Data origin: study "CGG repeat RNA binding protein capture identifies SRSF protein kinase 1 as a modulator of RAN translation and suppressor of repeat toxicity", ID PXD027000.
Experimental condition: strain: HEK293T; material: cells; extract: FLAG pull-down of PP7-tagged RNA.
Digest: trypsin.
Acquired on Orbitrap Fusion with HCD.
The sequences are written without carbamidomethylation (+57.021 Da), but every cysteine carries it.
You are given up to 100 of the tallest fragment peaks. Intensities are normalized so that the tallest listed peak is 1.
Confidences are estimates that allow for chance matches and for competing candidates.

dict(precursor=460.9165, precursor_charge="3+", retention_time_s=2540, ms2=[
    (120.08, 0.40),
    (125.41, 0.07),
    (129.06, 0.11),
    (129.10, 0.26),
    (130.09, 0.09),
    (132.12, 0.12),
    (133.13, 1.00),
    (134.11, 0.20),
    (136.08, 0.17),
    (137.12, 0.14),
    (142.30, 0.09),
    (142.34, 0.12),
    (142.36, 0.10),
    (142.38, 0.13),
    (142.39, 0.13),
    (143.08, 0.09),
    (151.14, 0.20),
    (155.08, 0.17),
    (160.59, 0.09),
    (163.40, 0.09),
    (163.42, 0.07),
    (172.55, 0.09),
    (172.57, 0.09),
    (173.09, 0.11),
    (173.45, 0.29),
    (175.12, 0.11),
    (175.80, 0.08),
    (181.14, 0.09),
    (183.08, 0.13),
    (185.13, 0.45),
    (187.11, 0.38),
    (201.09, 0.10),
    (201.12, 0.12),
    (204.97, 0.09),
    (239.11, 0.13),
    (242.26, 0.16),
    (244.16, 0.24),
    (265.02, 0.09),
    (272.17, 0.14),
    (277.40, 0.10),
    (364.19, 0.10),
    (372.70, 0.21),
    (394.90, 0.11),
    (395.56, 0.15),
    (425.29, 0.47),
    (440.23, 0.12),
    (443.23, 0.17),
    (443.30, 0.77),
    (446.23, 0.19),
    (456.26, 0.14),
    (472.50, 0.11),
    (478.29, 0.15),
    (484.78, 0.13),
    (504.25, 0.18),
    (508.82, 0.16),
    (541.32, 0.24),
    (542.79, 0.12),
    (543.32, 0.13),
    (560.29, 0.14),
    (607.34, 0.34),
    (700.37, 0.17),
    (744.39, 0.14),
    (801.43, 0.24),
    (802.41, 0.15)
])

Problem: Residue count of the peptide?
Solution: 11 residues.

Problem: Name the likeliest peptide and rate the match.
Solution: EK[Label:2H(4)]LDFHEAQQK[Label:2H(4)]
Assignment confidence: near certain, 99%

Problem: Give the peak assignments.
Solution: {"y1-H2O": 133.13, "immonium F": 120.08, "y5": 607.34, "b2-H2O": 244.16, "y6 2+": 372.70, "y1-NH3": 134.11, "y1": 151.14, "y7 2+": 446.23, "y4": 478.29, "y9 2+": 560.29, "y6": 744.39, "y6-NH3 2+": 364.19}

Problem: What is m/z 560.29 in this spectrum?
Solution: m/z 560.29: y9 2+, the last 9 residues (LDFHEAQQK), charge 2+.

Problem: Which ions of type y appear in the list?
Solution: y1, y4, y5, y6, y7 and y9.

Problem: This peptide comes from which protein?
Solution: Zinc finger protein 638 (ZNF638, Q14966), residues 85 to 95.

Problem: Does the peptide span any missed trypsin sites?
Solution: No missed cleavages.